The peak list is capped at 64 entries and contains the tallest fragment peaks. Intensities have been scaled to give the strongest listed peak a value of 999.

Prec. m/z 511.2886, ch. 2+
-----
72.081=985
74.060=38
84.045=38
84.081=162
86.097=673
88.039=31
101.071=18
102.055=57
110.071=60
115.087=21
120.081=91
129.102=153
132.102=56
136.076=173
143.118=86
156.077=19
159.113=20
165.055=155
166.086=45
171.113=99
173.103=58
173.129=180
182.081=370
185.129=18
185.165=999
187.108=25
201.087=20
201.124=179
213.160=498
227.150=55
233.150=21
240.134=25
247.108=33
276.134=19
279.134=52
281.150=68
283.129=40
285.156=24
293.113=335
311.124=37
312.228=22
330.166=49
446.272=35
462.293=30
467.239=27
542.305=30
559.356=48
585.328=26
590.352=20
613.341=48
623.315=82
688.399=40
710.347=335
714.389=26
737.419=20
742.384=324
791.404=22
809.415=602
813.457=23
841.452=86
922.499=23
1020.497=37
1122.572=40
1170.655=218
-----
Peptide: VIVSTRSPY - very high
Molecular formula: C46H76N12O14
Theoretical neutral mass: 1020.5604 Da
Mass error: +2.2 ppm
Matched intensity: 60%
Backbone bonds with an ion: 6 of 8
Species: Homo sapiens
Residues whose order the peaks leave open: T5-S7
Matched peaks: 182.081 (y(1)), 279.134 (y(2)), 623.315 (y(5)), 710.347 (y(6)), 809.415 (y(7)), 922.499 (y(8)), 213.160 (b(2)), 312.228 (b(3)), 791.404 (y(7)-H2O), 185.165 (a(2)), 159.113 (int(VS-CO)), 187.108 (int(VS)), 72.081 (immonium V), 74.060 (immonium T), 86.097 (immonium L/I), 136.076 (immonium Y)

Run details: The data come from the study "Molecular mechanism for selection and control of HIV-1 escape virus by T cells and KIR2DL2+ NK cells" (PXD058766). Species in the dataset: Homo sapiens and Human immunodeficiency virus 1. Sample conditions: strain: CD4.221-C*12:02; material: B lymphoblastoid cells; treatment: HIV-1 NL4-3 PolV472A infection; genotype: virus Pol V472A mutant; time: 3 days post infection; extract: HLA class I peptides (W6/32 immunoprecipitation); fraction: odd fraction pool. Enzyme field: none; sample not digested. Measured on Q Exactive HF.